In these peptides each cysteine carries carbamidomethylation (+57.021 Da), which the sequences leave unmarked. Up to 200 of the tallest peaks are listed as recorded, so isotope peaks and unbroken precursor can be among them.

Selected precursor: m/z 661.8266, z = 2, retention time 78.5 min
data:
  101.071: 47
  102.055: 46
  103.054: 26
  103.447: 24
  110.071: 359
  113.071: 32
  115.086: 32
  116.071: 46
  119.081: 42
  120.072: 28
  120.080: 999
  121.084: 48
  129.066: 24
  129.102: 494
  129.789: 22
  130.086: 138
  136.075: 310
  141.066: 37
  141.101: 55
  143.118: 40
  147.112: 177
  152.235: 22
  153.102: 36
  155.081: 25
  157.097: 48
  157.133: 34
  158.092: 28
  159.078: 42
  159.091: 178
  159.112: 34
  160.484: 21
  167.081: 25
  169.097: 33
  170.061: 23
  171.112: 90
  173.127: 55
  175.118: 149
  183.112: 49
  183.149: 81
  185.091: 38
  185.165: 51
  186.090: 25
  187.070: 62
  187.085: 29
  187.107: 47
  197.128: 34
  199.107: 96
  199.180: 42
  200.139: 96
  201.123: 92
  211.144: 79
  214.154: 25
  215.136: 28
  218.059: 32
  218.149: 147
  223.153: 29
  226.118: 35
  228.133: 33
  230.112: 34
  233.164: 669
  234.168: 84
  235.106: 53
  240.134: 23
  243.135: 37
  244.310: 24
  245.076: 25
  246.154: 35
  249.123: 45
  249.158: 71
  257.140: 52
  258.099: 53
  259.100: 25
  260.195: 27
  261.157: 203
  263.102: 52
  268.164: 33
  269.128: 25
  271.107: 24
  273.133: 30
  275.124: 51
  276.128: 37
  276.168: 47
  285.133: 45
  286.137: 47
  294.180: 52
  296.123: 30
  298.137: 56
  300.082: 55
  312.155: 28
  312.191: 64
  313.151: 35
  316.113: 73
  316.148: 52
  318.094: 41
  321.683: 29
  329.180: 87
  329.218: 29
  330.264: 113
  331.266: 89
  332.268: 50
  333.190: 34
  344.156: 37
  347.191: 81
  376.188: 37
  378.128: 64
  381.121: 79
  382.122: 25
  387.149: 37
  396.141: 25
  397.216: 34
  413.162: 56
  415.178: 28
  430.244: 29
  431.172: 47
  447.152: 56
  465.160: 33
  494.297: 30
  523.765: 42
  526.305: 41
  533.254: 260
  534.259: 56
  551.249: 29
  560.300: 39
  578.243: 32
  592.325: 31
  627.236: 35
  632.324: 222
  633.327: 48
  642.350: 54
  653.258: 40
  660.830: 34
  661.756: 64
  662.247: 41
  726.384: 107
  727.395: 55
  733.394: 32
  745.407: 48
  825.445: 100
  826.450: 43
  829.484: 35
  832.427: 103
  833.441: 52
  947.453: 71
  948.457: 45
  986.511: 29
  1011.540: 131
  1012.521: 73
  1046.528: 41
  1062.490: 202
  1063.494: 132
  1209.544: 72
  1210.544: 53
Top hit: IFDDSIVGEEAK
Certainty: secure, 99%
Formula: C58H91N13O22; Calculated monoisotopic mass: 1321.6402 Da; Precursor error: -1.1 ppm; Intensity explained: 48%; Cleavages seen: 10 of 11; Order not shown by the fragments: G8-E9
Peaks accounted for:
immonium E 102.055
immonium F 120.080
immonium F iso1 121.084
y1-H2O 129.102
y1-NH3 130.086
y1 147.112
y2-H2O 200.139
y2-NH3 201.123
y2 218.149
a2 233.164
a2 iso1 234.168
b2 261.157
internal-VGE 286.137
internal-DSI-H2O 298.137
internal-DDS-H2O 300.082
internal-GEE 316.113
internal-DSI 316.148
internal-DDS 318.094
y3-H2O 329.180
y3 347.191
b3 376.188
internal-FDD 378.128
internal-GEEA 387.149
internal-VGEE 415.178
internal-DDSI 431.172
internal-FDDS 465.160
y5 533.254
y5 iso1 534.259
b5 578.243
y6 632.324
y6 iso1 633.327
y7 745.407
y8 832.427
y9 947.453
y9 iso1 948.457
y10 1062.490
y10 iso1 1063.494
y11 1209.544
y11 iso1 1210.544

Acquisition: Digestion: trypsin. Mass spectrometer: Q Exactive. Fragmentation method: HCD.